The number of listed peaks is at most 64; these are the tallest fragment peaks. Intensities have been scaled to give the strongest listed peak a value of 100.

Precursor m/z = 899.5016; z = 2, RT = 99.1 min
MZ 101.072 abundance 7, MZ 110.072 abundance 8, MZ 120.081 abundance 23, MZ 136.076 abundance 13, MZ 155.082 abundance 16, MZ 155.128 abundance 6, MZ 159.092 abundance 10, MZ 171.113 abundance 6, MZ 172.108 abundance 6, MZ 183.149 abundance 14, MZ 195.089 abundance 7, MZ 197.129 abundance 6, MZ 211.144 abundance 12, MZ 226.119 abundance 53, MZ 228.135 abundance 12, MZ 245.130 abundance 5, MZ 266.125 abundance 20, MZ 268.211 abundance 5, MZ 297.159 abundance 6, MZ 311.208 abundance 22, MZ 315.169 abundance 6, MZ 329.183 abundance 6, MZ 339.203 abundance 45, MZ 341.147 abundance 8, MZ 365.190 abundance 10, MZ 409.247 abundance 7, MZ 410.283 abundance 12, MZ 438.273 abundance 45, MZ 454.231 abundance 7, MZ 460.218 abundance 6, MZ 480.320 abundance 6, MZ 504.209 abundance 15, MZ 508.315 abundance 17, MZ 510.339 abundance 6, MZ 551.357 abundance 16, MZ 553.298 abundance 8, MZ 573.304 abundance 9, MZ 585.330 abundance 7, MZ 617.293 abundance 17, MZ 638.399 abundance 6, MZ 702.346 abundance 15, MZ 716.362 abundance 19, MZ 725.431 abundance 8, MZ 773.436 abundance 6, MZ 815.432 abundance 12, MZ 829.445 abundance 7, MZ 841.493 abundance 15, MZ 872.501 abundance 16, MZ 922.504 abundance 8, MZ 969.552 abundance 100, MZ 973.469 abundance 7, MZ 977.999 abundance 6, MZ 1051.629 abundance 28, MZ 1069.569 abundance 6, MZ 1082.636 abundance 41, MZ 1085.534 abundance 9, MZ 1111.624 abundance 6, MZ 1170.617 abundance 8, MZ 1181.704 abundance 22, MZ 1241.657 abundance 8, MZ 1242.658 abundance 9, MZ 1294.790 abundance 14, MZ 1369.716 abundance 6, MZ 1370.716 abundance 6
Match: YDPGALVIPFSGALELK[+8.0142] - 99%
Molecular formula: C79[13C]6H132N16[15N]2O24; Calculated monoisotopic mass: 1796.9804 Da; Precursor error: +4.6 ppm; Share of listed intensity explained: 56%; Backbone bonds with an ion: 10 of 16; Order not shown by the fragments: Y1-A5, G12-A13, L14-E15
Interpreted peaks:
120.081  imm(F)
136.076  imm(Y)
155.128  y1
226.119  internal PGA
268.211  y2
329.183  internal SGAL
339.203  internal PGAL
341.147  internal DPGA
438.273  internal PGALV
460.218  internal PFSGA
504.209  b5
510.339  y4
551.357  internal PGALVI
573.304  internal PFSGAL
617.293  b6
638.399  y6
716.362  b7
725.431  y7
829.445  b8
872.501  y8
969.552  y9
1082.636  y10
1181.704  y11
1294.790  y12

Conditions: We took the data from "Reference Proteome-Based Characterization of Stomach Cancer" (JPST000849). Sample: Homo sapiens. Recorded for this sample: strain: SNU-1; material: cells; health: stomach cancer; fraction: fraction 7. The protease used was trypsin. Which instrument and fragmentation? Q Exactive and HCD.